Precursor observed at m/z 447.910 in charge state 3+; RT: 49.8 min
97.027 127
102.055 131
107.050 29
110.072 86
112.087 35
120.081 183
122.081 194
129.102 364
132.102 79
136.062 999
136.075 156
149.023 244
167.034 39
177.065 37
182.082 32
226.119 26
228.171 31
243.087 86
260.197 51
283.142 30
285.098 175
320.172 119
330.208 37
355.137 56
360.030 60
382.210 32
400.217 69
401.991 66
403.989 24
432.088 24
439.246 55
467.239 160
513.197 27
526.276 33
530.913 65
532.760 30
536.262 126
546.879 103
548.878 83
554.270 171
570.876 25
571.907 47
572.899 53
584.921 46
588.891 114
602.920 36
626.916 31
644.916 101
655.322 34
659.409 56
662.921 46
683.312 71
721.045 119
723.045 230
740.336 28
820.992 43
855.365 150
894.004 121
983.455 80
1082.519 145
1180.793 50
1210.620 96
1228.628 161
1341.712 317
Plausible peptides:
  RYFSEGDKVKI 99%
Mods: none; Elemental formula: C61H96N16O18; Cleavages seen: 9 of 10; Protein match: Inosine-5'-monophosphate dehydrogenase 1 (IMPDH1, P20839); Protein's organism: Homo sapiens; Neutral mass: 1340.708 Da
Assignments:
m/z 132.102: y1+
m/z 260.197: y2+
m/z 659.409: y6+
m/z 330.208: y6++
m/z 320.172: b2+
m/z 467.239: b3+
m/z 554.270: b4+
m/z 683.312: b5+
m/z 740.336: b6+
m/z 855.365: b7+
m/z 983.455: b8+
m/z 1082.519: b9+
m/z 1210.620: b10+
m/z 536.262: b4-H2O+
m/z 532.760: b9-H2O++
m/z 439.246: a3+
m/z 526.276: a4+
m/z 655.322: a5+
m/z 1341.712: prec+
m/z 400.217: internal-GDKV
m/z 102.055: immonium E
m/z 112.087: immonium R-NH3
m/z 120.081: immonium F
m/z 136.075: immonium Y

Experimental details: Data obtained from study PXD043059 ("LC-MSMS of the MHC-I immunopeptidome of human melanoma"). This sample is of Homo sapiens origin. The sample: extract: MHC class I immunoprecipitated peptides. No protease step here; the peptides were measured undigested. Analysis was carried out on orbitrap.